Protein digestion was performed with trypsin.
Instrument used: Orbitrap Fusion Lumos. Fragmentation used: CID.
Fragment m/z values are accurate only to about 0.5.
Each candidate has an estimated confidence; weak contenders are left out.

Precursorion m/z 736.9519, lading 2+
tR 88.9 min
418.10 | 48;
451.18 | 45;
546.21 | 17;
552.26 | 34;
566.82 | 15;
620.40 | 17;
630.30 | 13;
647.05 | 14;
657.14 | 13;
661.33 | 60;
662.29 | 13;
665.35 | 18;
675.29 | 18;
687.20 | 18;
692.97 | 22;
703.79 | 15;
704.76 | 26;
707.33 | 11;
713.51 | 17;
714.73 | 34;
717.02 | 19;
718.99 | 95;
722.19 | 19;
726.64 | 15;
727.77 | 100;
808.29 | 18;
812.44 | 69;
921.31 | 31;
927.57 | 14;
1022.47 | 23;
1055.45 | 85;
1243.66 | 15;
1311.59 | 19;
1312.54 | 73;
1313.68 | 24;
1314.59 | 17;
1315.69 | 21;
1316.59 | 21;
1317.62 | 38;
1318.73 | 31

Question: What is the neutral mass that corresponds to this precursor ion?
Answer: The calculation (m/z − 1.00728) × 2 returns 1471.889 Da.

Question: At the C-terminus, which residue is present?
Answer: K, that is, lysine.

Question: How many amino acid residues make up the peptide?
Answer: Peptide length = 8 residues.

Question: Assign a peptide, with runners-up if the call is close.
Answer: [+304.2071]-IGADFLTK[+304.2071] (prob. 0.99)

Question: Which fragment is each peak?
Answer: y1 +K[+304.2071] = 451.18, y2 +T = 552.26, y3 +L = 665.35, y4 +F = 812.44, y5 +D = 927.57, y7 +GA = 1055.45, b1 +[+304.2071]-I = 418.10, b3 +GA = 546.21, b4 +D = 661.33, b5 +F = 808.29, b6 +L = 921.31, b7 +T = 1022.47, precursor-H2O++ = 727.77, b4 isotope = 662.29

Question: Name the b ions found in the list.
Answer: b1, b3, b4, b5, b6 and b7.

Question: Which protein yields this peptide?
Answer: Ras-related protein Rab-7a (RAB7A, P51149), residues 41 to 48.

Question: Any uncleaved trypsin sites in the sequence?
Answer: Count: 0.

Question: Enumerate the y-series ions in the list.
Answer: y1, y2, y3, y4, y5 and y7.